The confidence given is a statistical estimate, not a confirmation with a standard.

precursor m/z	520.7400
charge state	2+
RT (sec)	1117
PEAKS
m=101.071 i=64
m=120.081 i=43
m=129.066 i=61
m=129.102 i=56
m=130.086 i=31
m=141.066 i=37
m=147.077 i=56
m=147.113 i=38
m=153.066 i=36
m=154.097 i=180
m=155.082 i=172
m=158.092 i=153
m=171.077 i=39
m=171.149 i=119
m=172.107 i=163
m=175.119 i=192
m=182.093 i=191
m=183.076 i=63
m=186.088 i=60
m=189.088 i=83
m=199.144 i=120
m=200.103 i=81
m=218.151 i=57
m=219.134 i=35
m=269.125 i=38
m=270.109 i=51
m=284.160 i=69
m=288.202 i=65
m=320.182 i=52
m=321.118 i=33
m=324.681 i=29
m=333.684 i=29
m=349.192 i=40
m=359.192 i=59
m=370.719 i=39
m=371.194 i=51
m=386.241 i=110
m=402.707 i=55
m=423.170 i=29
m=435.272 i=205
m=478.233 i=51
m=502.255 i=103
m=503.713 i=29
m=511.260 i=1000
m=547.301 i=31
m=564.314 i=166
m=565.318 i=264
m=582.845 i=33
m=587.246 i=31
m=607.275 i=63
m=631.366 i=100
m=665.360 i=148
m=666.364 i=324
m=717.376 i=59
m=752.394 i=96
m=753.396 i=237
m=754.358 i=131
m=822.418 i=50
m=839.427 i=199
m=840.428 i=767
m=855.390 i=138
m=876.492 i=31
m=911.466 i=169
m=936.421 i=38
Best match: NATFEEMAK
Reliability: 0.90
Elemental formula: C44H69N11O16S | Intensity explained: 11% | Backbone bonds with an ion: 6 of 8 | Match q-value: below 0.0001 | Protein match: PpiC-type peptidyl-prolyl cis-trans isomerase (Amuc_0289, B2UMS5) | Position in protein: 275-283 | Precursor neutral mass: 1039.465 Da | Residues whose order the peaks leave open: N1-A2, T3-F4
Peak labels: 120.08 (Imm-F), 129.10 (y1-H2O), 130.09 (y1-NH3), 147.11 (y1), 158.09 (a2), 186.09 (b2), 218.15 (y2), 269.13 (b3-H2O), 270.11 (b3-NH3), 349.19 (y3), 478.23 (y4), 607.28 (y5), 855.39 (y7)

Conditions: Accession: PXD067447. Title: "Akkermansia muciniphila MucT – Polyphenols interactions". The sample under study is from Akkermansia muciniphila ATCC BAA-835. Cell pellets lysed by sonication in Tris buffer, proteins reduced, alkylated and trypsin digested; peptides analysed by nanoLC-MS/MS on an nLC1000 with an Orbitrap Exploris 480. The sample: strain: MucT (ATCC BAA-835); material: cells; medium: basal medium; treatment: vehicle control; time: 21 h. Protease: trypsin. The instrument in this experiment was Orbitrap Exploris 480; ions were fragmented by HCD.